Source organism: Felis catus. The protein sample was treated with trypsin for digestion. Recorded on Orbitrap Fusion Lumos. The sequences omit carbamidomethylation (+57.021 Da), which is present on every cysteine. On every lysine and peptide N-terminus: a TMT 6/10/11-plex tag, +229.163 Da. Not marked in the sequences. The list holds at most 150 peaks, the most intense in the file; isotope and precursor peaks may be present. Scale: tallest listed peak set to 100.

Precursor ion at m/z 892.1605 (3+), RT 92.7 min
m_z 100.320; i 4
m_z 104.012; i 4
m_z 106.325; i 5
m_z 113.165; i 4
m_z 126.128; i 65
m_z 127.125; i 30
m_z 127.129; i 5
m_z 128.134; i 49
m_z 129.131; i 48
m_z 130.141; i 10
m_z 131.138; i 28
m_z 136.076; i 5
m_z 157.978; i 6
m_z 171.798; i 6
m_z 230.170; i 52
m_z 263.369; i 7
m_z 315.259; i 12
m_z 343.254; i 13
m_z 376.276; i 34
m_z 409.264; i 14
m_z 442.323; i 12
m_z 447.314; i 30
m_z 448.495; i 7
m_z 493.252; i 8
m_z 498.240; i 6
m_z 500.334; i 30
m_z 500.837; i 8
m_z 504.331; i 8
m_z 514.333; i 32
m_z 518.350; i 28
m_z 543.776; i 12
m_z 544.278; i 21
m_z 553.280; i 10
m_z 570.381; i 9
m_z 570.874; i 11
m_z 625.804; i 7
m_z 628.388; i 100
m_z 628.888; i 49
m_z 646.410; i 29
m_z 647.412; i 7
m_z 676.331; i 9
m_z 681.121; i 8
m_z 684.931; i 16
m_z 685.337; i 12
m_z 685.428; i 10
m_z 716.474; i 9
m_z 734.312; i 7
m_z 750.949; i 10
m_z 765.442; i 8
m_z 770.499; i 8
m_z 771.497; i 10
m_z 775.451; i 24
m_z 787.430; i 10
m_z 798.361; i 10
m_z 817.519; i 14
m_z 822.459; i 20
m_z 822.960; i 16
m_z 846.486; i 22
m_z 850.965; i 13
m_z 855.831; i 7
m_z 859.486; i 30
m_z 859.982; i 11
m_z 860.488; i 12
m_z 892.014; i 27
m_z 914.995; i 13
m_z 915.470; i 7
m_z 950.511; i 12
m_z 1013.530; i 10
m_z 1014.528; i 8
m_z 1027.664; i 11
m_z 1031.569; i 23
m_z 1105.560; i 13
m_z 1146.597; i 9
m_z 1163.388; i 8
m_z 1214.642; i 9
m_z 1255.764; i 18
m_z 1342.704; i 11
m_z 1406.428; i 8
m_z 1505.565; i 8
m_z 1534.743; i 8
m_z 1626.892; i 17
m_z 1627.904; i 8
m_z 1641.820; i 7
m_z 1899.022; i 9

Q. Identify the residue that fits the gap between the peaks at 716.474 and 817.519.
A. The match is threonine (T): gap 101.045, residue mass 101.048.

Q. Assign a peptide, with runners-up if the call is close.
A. EKTPLIDLCDGQAEQAAK
Chance of being right: 98%

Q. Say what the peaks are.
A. 126.128 reporter, 127.125 reporter, 127.129 reporter, 128.134 reporter, 129.131 reporter, 130.141 reporter, 131.138 reporter, 230.170 intact tag, 376.276 y1+, 409.264 b3++, 447.314 y2+, 514.333 b5++, 518.350 y3+, 570.874 b6++, 628.388 b7++, 628.888 b7++ iso1, 646.410 y4+, 647.412 y4+ iso1, 684.931 b8++, 685.428 b8++ iso1, 716.474 b2+, 775.451 y5+, 817.519 b3+, 822.459 b10++, 822.960 b10++ iso1, 846.486 y6+, 850.965 b11++, 914.995 b12++, 950.511 b13++, 1027.664 b5+, 1031.569 y8+, 1146.597 y9+, 1255.764 b7+, 1534.743 y12+, 1626.892 b10-NH3+, 1627.904 b10-NH3+ iso1

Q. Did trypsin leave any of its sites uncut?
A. Yes; the enzyme missed 1, after K2.

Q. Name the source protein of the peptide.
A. Family with sequence similarity 120A (FAM120A, A0ABI7WZ86), residues 814 to 831.